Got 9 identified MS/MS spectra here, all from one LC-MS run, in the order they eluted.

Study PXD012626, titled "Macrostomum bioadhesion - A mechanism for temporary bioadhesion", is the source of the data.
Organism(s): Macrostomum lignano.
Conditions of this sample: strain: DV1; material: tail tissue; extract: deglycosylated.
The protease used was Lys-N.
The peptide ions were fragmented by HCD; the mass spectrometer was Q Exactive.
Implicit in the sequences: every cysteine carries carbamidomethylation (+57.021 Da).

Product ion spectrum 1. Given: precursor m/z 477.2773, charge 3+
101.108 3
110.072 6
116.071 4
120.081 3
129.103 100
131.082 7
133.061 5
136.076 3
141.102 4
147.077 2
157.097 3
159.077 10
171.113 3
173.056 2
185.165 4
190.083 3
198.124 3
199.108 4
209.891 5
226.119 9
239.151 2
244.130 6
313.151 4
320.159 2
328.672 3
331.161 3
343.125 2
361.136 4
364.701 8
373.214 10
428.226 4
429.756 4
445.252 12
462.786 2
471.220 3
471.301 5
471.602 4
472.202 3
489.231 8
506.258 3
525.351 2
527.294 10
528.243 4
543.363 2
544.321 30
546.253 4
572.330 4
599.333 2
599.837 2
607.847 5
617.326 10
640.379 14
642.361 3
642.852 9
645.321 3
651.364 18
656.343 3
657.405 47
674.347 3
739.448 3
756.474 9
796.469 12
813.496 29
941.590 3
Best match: KSASDKGVLVRVGN 99%
Calculated mass: 1428.8049 Da
Mass error: +3.6 ppm
Observed mass: 1428.810 Da
Peak assignments:
101.108	a1
129.103	GV-CO internal
131.082	SA-CO internal
133.061	y1
157.097	GV internal
159.077	SA internal
173.056	y2-NH3
190.083	y2
198.124	b2-H2O
199.108	b2-NH3
244.130	DK internal
313.151	SDK-H2O internal
328.672	b7-H2O++
331.161	SDK internal
361.136	SASD internal
428.226	y4-NH3
445.252	y4
462.786	y9-NH3++
471.220	b5-H2O
471.301	y9++
471.602	prec-NH3+++
472.202	b5-NH3
489.231	b5
527.294	y5-NH3
544.321	y5
572.330	y11++
599.333	y12-NH3++
599.837	y12-NH3++ isotope
607.847	y12++
617.326	b6
640.379	y6-NH3
642.361	y13-H2O++
642.852	y13-NH3++
651.364	y13++
656.343	b7-H2O
657.405	y6
674.347	b7
739.448	y7-NH3
756.474	y7
796.469	y8-NH3
813.496	y8
941.590	y9

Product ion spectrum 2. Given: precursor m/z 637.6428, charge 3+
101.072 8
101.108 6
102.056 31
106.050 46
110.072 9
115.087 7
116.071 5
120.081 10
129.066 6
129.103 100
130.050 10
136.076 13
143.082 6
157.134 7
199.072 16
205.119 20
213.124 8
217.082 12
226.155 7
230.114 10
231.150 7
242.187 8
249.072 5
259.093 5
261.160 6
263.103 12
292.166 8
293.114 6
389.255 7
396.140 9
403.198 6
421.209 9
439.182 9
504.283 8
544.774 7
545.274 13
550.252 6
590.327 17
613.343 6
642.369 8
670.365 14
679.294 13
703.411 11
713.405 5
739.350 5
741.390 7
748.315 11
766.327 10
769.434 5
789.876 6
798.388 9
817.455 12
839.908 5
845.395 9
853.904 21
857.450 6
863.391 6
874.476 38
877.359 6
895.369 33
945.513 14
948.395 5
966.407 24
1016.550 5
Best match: KYEEESEAAGNLRTQVS 99%
Calculated mass: 1909.9017 Da
Mass error: +2.5 ppm
Observed mass: 1909.907 Da
Peak assignments:
101.072	Q immonium
101.108	a1
102.056	E immonium
106.050	y1
115.087	AA-CO internal
129.066	AG internal
136.076	Y immonium
143.082	AA internal
199.072	ES-H2O internal
205.119	y2
217.082	ES internal
230.114	TQ internal
259.093	EE internal
292.166	b2
293.114	YE internal
403.198	b3-H2O
421.209	b3
439.182	b7-H2O++
550.252	b4
590.327	y5
679.294	b5
703.411	y6
739.350	b13++
748.315	b6-H2O
766.327	b6
789.876	b14++
817.455	y7
845.395	b15-NH3++
853.904	b15++
857.450	y8-NH3
874.476	y8
877.359	b7-H2O
895.369	b7
945.513	y9
948.395	b8-H2O
966.407	b8
1016.550	y10

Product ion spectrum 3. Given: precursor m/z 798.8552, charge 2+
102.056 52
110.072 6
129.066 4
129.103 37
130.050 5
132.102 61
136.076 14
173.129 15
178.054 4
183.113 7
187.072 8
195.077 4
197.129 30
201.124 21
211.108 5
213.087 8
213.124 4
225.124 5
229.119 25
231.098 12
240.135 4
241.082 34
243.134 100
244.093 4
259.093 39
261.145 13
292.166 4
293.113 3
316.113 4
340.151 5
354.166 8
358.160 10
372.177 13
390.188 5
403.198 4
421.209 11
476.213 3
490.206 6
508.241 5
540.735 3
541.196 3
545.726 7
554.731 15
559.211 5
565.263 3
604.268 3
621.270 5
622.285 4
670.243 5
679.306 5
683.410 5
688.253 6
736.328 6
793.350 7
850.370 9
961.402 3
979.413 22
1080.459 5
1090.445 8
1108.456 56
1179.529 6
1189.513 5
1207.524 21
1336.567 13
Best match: KYESGGGGGGEEVEEL 99%
Calculated mass: 1595.6951 Da
Mass error: +0.5 ppm
Observed mass: 1595.696 Da
Peak assignments:
102.056	E immonium
132.102	y1
136.076	Y immonium
187.072	GE internal
201.124	EV-CO internal
211.108	EV-H2O internal
229.119	EV internal
231.098	EE-CO internal
241.082	EE-H2O internal
243.134	y2-H2O
244.093	GGE internal
259.093	EE internal
261.145	y2
292.166	b2
293.113	YE internal
316.113	GEE internal
340.151	EEV-H2O internal
358.160	EEV internal
372.177	y3-H2O
390.188	y3
403.198	b3-H2O
421.209	b3
490.206	b11++
508.241	b4
545.726	b12-H2O++
554.731	b12++
565.263	b5
604.268	b13++
622.285	b6
679.306	b7
736.328	b8
793.350	b9
850.370	b10
961.402	b11-H2O
979.413	b11
1080.459	a12
1090.445	b12-H2O
1108.456	b12
1179.529	a13
1189.513	b13-H2O
1207.524	b13
1336.567	b14

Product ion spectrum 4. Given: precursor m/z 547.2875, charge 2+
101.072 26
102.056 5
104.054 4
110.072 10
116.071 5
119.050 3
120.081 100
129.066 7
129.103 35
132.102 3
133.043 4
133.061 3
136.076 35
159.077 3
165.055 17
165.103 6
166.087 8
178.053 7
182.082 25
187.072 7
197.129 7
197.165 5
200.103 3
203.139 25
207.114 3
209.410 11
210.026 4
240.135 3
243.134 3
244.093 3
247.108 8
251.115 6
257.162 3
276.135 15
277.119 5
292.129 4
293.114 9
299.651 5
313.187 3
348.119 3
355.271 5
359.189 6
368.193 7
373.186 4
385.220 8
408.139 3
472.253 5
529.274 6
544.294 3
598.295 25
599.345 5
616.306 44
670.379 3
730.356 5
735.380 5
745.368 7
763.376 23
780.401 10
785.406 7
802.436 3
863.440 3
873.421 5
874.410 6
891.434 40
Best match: KGAGASGSFQLA 99%
Calculated mass: 1092.5564 Da
Mass error: +3.7 ppm
Observed mass: 1092.560 Da
Peak assignments:
101.072	Q immonium
120.081	F immonium
129.066	GA internal
159.077	AS internal
200.103	AGA internal
203.139	y2
240.135	b3-NH3
257.162	b3
276.135	FQ internal
292.129	GSF internal
299.651	b8-H2O++
313.187	y3-H2O
368.193	b5-NH3
373.186	b9-H2O++
385.220	b5
472.253	b6
529.274	b7
598.295	b8-H2O
616.306	b8
735.380	a9
745.368	b9-H2O
763.376	b9
863.440	a10
873.421	b10-H2O
874.410	b10-NH3
891.434	b10
Likely interfering peptide: KLLEDADQY (2+, m/z 547.77): y1 182.082, b3 355.271, b5 599.345, b6 670.379, b7 785.406

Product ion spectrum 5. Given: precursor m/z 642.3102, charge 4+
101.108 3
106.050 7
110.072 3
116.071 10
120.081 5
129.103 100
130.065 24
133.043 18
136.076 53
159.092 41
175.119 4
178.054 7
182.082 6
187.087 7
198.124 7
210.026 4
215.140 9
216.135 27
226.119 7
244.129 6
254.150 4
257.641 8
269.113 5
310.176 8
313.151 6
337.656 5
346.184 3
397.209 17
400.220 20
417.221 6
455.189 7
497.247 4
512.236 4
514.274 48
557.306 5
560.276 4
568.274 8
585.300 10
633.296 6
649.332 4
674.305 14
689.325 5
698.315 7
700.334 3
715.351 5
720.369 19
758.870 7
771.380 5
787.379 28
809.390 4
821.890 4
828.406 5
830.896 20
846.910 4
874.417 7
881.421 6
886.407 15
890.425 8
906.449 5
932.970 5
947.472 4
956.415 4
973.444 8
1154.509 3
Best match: KGVYSGGAWSGSGNRIDSICPANGR 99%
Calculated mass: 2565.2143 Da
Mass error: -1.0 ppm
Observed mass: 2565.212 Da
Peak assignments:
101.108	a1
133.043	C(cam) immonium
136.076	Y immonium
159.092	W immonium
175.119	y1
257.641	y5++
337.656	y6++
346.184	y3
417.221	y4
497.247	b10++
514.274	y5
649.332	b7
674.305	y6
715.351	y13++
720.369	b8
758.870	y14++
821.890	y16-H2O++
830.896	y16++
846.910	b17++
874.417	y8
881.421	b18-H2O++
890.425	b18++
906.449	b9

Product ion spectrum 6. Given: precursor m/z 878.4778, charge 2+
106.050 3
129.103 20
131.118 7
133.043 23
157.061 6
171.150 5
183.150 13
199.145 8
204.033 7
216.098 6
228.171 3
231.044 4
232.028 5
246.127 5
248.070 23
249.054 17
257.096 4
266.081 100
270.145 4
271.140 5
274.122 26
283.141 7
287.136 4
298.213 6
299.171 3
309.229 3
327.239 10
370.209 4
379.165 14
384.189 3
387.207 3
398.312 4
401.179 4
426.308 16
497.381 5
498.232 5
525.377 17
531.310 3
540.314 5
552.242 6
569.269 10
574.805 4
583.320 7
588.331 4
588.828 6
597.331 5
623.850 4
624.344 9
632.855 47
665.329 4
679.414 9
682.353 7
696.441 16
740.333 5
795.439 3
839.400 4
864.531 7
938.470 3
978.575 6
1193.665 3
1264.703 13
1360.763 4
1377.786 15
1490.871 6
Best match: KVVVVGNPANTNALICS 99%
Calculated mass: 1754.9349 Da
Mass error: +3.5 ppm
Observed mass: 1754.941 Da
Peak assignments:
106.050	y1
133.043	C(cam) immonium
171.150	VV-CO internal
199.145	VV internal
216.098	NT internal
228.171	b2
246.127	IC-CO internal
248.070	y2-H2O
266.081	y2
271.140	VGN internal
274.122	IC internal
283.141	NPA internal
287.136	ANT internal
298.213	VVV internal
299.171	NAL internal
309.229	b3-H2O
327.239	b3
370.209	VVGN internal
379.165	y3
384.189	PANT internal
387.207	LIC internal
398.312	a4
401.179	ANTN internal
426.308	b4
497.381	a5
498.232	PANTN internal
525.377	b5
531.310	b11-H2O++
540.314	b11++
569.269	PANTNA internal
588.331	b12-H2O++
588.828	b12-NH3++
597.331	b12++
623.850	b13-H2O++
624.344	b13-NH3++
632.855	b13++
679.414	b7-NH3
696.441	b7
864.531	b9
978.575	b10
1193.665	b12
1264.703	b13
1360.763	b14-NH3
1377.786	b14
1490.871	b15

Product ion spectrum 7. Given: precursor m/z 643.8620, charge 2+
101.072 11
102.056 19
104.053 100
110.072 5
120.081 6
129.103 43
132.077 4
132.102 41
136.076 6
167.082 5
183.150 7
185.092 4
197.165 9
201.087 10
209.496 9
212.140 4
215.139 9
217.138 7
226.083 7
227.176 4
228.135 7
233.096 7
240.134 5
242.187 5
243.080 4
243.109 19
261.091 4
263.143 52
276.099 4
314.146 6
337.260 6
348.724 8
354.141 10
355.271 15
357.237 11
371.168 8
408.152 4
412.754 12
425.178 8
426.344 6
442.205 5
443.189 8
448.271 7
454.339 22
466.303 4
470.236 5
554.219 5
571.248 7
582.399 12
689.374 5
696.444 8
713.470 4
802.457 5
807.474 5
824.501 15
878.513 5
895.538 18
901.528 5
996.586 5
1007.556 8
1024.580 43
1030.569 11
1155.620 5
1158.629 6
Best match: KLLVQNQAEMI 99%
Calculated mass: 1285.7064 Da
Mass error: +2.4 ppm
Protein: ADP/ATP translocase (BOX15_Mlig015634g1, A0A267FYQ0)
Position in protein: 38-48
Observed mass: 1285.709 Da
Peak assignments:
101.072	Q immonium
102.056	E immonium
104.053	M immonium
132.102	y1
201.087	AE internal
227.176	LL internal
228.135	VQ internal
233.096	EM-CO internal
242.187	b2
243.080	EM-H2O internal
243.109	QN internal
261.091	EM internal
263.143	y2
314.146	NQA internal
337.260	b3-H2O
348.724	b6++
355.271	b3
371.168	QNQ internal
412.754	b7++
426.344	a4
442.205	QNQA internal
443.189	NQAE internal
448.271	b8++
454.339	b4
470.236	VQNQ internal
582.399	b5
696.444	b6
807.474	b7-NH3
824.501	b7
878.513	b8-NH3
895.538	b8
996.586	a9
1007.556	b9-NH3
1024.580	b9
1155.620	b10
1158.629	y10

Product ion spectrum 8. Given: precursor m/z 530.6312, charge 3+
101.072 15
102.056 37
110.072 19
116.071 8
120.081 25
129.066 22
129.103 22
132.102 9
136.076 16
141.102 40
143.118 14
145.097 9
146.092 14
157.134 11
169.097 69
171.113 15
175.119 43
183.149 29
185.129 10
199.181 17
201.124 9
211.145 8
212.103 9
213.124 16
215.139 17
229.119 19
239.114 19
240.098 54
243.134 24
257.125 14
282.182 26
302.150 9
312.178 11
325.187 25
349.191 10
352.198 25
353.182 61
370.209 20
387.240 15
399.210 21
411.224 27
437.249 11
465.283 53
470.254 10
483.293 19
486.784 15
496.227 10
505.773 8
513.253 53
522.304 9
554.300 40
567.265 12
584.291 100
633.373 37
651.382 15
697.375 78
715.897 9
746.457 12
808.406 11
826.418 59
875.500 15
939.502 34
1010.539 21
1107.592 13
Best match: KTGTSGPRPGAPPPAAK 90%
Calculated mass: 1588.8685 Da
Mass error: +2.0 ppm
Observed mass: 1588.872 Da
Peak assignments:
129.103	y1-H2O
145.097	y3++
201.124	y2-NH3
213.124	b2-NH3
370.209	b4-H2O
470.254	b10++
483.293	y5
505.773	b11++
554.300	b12++
651.382	y7
939.502	b10
1010.539	b11
1107.592	b12

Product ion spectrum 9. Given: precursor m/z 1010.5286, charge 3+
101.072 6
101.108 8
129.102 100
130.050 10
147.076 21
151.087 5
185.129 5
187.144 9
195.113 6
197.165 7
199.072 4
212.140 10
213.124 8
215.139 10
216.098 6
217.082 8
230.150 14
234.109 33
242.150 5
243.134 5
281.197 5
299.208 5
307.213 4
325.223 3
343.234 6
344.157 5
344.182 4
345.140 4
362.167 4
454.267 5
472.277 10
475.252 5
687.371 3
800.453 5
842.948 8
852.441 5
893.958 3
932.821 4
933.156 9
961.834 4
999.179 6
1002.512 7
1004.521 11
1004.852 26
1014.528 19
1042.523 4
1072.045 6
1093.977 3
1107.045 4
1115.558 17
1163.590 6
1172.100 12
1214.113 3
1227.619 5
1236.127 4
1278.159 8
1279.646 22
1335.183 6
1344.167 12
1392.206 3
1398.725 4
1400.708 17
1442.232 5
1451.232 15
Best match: KTLESQLSDLQGRLDEATRQIGDLQSQ 99%
Calculated mass: 3028.5425 Da
Mass error: +7.1 ppm
Observed mass: 3028.564 Da
Peak assignments:
101.072	Q immonium
101.108	a1
130.050	y1-NH3
147.076	y1
187.144	TL-CO internal
212.140	b2-H2O
213.124	b2-NH3
215.139	TL internal
216.098	y2-H2O
217.082	y2-NH3
230.150	b2
234.109	y2
242.150	QL internal
243.134	LE internal
325.223	b3-H2O
343.234	b3
344.157	y3-H2O
344.182	TLE internal
345.140	y3-NH3
362.167	y3
454.267	b4-H2O
472.277	b4
475.252	y4
687.371	b6
800.453	b7
842.948	b15++
893.958	y16++
1002.512	b9
1004.521	prec-H2O+++
1004.852	prec-NH3+++
1014.528	y18++
1072.045	y19++
1107.045	y20-NH3++
1115.558	y20++
1163.590	y21-NH3++
1172.100	y21++
1227.619	y22-NH3++
1236.127	y22++
1278.159	b23++
1279.646	y23++
1344.167	y24++
1392.206	y25-NH3++
1398.725	b25++
1400.708	y25++
1451.232	y26++